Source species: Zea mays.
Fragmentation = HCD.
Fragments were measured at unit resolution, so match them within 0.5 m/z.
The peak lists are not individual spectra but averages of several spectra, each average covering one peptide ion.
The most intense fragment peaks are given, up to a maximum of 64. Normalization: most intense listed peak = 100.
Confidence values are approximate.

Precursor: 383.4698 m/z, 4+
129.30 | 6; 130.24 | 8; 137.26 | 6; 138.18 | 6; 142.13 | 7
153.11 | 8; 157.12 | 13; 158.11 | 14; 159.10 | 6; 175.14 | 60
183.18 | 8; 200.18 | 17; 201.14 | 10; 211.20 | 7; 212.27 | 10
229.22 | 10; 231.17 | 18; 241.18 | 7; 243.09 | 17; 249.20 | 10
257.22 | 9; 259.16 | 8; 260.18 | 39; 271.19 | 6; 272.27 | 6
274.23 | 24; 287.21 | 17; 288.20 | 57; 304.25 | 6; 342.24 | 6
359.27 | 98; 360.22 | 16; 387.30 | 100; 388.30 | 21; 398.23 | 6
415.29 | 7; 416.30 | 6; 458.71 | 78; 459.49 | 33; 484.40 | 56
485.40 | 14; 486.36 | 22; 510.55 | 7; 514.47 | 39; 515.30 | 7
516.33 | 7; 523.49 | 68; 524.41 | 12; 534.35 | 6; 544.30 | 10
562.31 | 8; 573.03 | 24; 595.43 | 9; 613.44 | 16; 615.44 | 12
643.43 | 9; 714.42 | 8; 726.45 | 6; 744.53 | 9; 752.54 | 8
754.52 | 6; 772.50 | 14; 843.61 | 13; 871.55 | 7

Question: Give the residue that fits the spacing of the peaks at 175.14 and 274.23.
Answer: Peak-to-peak difference 99.09; matches valine (V), residue mass 99.07.

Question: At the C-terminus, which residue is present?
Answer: R = arginine.

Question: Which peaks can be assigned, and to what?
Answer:
y1 +R: 175.14
y2 +V: 274.23
y4 +PL: 484.40
y5 +E: 613.44
y7^2 +FR: 458.71
y8^2 +E: 523.49
b2 +RM: 288.20
b4 +VV: 486.36
b5 +E: 615.44
y1-H2O: 157.12
y1-NH3: 158.11
y5-H2O: 595.43
y6-NH3: 752.54
y8-H2O^2: 514.47
b2-NH3: 271.19
a2: 260.18
a3: 359.27
y2-NH3 or y6^3: 257.22
y3 or b3: 387.30
y9^2 or b9^2: 573.03
y4+i: 485.40

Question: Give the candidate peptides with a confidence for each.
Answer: RMVVEFREPLVR, probability 99%

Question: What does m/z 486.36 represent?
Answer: The peak at m/z 486.36 is the ion b4, which here means the first 4 residues (RMVV), charge 1+.